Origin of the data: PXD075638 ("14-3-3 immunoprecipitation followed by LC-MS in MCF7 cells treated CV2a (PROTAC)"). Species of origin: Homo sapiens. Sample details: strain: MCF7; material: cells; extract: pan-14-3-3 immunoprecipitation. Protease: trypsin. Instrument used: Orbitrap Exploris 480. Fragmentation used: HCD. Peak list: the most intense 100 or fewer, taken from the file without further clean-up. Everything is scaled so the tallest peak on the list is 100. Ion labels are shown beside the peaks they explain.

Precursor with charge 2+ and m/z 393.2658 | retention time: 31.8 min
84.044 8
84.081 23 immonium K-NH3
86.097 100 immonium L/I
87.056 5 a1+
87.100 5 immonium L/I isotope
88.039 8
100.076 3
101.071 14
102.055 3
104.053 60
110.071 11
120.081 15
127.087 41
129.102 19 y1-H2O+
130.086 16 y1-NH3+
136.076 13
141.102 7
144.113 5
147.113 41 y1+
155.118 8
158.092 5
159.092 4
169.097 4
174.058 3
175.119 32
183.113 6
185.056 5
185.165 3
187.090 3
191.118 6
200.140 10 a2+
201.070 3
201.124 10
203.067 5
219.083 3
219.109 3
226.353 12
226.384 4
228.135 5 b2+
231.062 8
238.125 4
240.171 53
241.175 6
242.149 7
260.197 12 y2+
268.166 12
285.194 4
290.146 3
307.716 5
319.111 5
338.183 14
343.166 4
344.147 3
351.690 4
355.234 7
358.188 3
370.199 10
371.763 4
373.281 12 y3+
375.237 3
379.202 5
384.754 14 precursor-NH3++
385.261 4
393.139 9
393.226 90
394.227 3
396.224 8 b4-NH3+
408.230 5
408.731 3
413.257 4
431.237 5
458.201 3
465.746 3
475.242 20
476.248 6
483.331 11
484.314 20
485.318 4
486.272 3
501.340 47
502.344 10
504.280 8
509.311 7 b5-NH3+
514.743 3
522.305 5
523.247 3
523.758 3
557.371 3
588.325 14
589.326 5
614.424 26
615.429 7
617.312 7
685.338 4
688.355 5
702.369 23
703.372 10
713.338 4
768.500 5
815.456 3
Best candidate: NIKGLLK
Probability correct: 35%
Could also be: VKGQLLK (confidence 25%)